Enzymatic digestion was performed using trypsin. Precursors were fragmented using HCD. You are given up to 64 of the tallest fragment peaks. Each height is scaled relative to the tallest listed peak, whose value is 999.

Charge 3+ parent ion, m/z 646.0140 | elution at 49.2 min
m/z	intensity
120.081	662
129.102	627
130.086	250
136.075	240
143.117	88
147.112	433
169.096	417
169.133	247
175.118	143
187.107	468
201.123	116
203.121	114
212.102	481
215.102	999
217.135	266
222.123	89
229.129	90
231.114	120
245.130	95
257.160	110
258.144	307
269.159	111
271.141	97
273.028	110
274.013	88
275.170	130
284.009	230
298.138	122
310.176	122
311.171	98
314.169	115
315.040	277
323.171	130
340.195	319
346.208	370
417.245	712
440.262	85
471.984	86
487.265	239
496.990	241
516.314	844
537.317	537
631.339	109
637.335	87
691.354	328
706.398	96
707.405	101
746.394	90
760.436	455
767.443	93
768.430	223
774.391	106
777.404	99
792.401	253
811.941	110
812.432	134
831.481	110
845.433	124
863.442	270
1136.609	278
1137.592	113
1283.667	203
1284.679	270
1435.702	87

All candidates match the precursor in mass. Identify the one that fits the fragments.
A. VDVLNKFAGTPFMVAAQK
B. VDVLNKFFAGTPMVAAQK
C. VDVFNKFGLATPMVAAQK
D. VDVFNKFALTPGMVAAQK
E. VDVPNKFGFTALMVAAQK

E fits best.

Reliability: confident
Peaks accounted for: 147.112 is y1 | 275.170 is y2 | 346.208 is y3 | 417.245 is y4 | 516.314 is y5 | 760.436 is y7 | 831.481 is y8 | 1136.609 is y11 | 1283.667 is y12 | 706.398 is y13++ | 811.941 is y15++ | 215.102 is b2 | 314.169 is b3 | 129.102 is y1-H2O | 130.086 is y1-NH3 | 257.160 is y2-H2O | 258.144 is y2-NH3 | 187.107 is a2 | 203.121 is int. MV-CO | 212.102 is int. PN | 217.135 is int. LM-CO | 231.114 is int. MV | 245.130 is int. LM | 271.141 is int. AAQ | 311.171 is int. VPN | 340.195 is int. PNK | 487.265 is int. PNKF | 691.354 is int. PNKFGF | 120.081 is F immonium | 1284.679 is y12 M+1